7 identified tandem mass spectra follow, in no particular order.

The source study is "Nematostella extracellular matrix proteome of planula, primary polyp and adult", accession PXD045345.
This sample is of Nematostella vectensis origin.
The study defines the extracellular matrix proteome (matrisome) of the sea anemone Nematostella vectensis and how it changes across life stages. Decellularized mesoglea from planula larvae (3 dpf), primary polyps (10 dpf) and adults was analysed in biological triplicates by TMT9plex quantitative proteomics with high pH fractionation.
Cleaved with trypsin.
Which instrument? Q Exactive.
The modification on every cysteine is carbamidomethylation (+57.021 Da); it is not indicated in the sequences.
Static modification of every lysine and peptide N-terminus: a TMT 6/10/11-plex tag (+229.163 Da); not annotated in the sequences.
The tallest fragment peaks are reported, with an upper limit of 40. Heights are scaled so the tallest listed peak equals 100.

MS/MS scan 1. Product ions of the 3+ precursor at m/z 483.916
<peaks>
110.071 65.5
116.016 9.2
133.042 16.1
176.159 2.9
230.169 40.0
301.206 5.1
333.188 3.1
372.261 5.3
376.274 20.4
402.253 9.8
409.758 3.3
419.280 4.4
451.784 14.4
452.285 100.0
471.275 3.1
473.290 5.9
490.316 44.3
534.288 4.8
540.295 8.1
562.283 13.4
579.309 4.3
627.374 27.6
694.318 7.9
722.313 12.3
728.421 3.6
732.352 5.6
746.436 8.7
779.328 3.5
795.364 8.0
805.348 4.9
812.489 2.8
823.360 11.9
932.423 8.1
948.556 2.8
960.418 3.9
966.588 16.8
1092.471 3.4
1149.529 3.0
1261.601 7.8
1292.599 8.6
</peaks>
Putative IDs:
#1 ATCCTHNK (prob. 99%)
Theoretical neutral mass: 1448.7270 Da
Intensity explained: 59%
Neutral mass: 1448.726 Da
Assigned peaks:
110.071: imm(H)
133.042: imm(C(cam))
230.169: tag ion
301.206: b1
376.274: y1
402.253: b2
473.290: y2-NH3
490.316: y2
534.288: a3
562.283: b3
627.374: y3
694.318: a4
722.313: b4
728.421: y4
795.364: a5
805.348: b5-H2O
823.360: b5
932.423: a6
960.418: b6
1149.529: y7

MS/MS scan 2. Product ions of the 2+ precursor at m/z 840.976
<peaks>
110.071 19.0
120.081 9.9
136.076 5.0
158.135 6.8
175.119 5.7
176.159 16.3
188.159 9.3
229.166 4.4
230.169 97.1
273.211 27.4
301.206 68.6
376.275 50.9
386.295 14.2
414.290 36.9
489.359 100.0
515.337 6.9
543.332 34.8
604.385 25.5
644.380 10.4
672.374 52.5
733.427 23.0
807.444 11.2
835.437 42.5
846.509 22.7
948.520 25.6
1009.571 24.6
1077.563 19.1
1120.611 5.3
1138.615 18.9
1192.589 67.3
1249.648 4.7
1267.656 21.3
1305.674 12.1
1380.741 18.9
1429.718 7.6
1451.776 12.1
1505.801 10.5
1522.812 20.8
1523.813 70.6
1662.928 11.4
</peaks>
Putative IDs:
#1 AIEEYLEDLK (prob. 99%)
Theoretical neutral mass: 1679.9387 Da
Intensity explained: 81%
Neutral mass: 1679.937 Da
Assigned peaks:
136.076: imm(Y)
230.169: tag ion
273.211: a1
301.206: b1
376.275: y1
386.295: a2
414.290: b2
489.359: y2
515.337: a3
543.332: b3
604.385: y3
644.380: a4
672.374: b4
733.427: y4
807.444: a5
835.437: b5
846.509: y5
948.520: b6
1009.571: y6
1077.563: b7
1120.611: y7-H2O
1138.615: y7
1192.589: b8
1249.648: y8-H2O
1267.656: y8
1305.674: b9
1380.741: y9

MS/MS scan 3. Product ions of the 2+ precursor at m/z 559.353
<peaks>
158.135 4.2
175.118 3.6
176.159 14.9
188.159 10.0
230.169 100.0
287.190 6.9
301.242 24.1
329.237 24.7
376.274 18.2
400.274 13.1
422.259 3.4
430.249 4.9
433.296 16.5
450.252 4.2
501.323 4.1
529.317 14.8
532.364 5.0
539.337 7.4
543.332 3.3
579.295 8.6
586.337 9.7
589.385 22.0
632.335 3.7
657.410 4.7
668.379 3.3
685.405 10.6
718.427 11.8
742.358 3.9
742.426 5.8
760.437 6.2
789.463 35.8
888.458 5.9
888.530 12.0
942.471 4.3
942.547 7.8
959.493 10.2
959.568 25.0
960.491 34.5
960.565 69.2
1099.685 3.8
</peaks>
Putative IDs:
#1 VAEGVGK (prob. 99%)
Theoretical neutral mass: 1116.6909 Da
Intensity explained: 55%
Neutral mass: 1116.691 Da
Assigned peaks:
230.169: tag ion
301.242: a1
329.237: b1
376.274: y1
400.274: b2
433.296: y2
501.323: a3
529.317: b3
532.364: y3
586.337: b4
589.385: y4
657.410: a5
685.405: b5
718.427: y5
742.426: b6
789.463: y6

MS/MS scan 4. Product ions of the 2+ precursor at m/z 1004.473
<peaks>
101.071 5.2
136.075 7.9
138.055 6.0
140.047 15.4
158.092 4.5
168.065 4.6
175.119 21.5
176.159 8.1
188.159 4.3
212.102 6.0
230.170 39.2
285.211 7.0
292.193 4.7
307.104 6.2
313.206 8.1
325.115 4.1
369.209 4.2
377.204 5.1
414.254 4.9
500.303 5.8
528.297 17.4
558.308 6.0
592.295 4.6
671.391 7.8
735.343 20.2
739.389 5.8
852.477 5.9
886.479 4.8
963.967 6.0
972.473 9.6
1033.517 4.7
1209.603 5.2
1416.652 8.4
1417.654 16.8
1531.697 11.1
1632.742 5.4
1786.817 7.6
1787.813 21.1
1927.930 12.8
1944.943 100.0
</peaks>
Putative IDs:
#1 M[Oxidation]TNPNIQNDFSYYR (prob. 90%)
Theoretical neutral mass: 2006.9359 Da
Intensity explained: 36%
Neutral mass: 2006.931 Da
Assigned peaks:
101.071: imm(Q)
136.075: imm(Y)
158.092: y1-NH3
175.119: y1
230.170: tag ion
377.204: b1
414.254: b2-CH4SO
528.297: b3-CH4SO
592.295: b3
735.343: y5
739.389: b5-CH4SO
852.477: b6-CH4SO
972.473: precursor-CH4SO^2+
1209.603: b9-CH4SO
1416.652: y11

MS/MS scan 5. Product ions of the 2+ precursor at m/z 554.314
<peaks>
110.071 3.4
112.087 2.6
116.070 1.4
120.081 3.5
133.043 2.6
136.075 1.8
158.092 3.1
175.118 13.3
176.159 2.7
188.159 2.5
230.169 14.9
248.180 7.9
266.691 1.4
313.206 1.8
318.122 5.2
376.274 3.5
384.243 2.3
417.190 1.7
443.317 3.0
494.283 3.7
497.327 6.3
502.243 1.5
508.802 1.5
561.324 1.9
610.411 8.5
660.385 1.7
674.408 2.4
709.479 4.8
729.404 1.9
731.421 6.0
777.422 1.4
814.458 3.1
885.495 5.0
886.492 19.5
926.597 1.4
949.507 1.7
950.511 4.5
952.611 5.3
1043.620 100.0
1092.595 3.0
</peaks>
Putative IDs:
#1 M[Oxidation]AIIVCR (prob. 90%)
Theoretical neutral mass: 1106.6143 Da
Intensity explained: 29%
Neutral mass: 1106.613 Da
Assigned peaks:
112.087: imm(R-NH3)
133.043: imm(C(cam))
158.092: y1-NH3
175.118: y1
230.169: tag ion
318.122: y2-NH3
384.243: b2-CH4SO
417.190: y3-NH3
497.327: b3-CH4SO
561.324: b3
610.411: b4-CH4SO
660.385: y5
674.408: b4
709.479: b5-CH4SO
731.421: y6

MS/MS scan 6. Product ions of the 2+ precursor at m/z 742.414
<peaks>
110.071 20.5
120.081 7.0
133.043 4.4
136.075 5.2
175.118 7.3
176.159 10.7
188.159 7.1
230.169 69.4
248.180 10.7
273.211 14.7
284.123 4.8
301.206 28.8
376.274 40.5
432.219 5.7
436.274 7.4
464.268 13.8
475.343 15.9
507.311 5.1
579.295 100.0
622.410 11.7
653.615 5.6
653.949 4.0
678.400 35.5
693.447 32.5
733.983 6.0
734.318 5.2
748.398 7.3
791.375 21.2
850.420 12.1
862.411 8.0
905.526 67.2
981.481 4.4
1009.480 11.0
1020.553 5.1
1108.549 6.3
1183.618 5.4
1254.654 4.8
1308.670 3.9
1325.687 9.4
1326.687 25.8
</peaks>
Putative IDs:
#1 AYDPDAFVK (prob. 99%)
Theoretical neutral mass: 1482.8124 Da
Intensity explained: 72%
Neutral mass: 1482.813 Da
Assigned peaks:
120.081: imm(F)
136.075: imm(Y)
230.169: tag ion
273.211: a1
284.123: PDA internal
301.206: b1
376.274: y1
436.274: a2
464.268: b2
475.343: y2
579.295: b3
622.410: y3
693.447: y4
791.375: b5
862.411: b6
905.526: y6
981.481: a7
1009.480: b7
1020.553: y7
1108.549: b8
1183.618: y8

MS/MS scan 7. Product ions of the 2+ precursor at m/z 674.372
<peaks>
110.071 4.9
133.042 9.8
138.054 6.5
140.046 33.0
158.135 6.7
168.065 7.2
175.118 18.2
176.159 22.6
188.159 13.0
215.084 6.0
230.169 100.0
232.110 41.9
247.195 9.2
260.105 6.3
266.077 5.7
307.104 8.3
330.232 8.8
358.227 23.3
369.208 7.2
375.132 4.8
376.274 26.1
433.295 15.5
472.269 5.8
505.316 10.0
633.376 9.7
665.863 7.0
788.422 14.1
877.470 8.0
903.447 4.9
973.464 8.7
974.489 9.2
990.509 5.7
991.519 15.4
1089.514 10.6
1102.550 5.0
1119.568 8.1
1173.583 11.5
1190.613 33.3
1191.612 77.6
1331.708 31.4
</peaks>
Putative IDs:
#1 QNGWQEK (prob. 90%)
Theoretical neutral mass: 1346.7348 Da
Intensity explained: 30%
Neutral mass: 1346.729 Da
Assigned peaks:
230.169: tag ion
330.232: a1
358.227: b1
376.274: y1
472.269: b2
505.316: y2
633.376: y3
665.863: precursor-NH3^2+
990.509: y6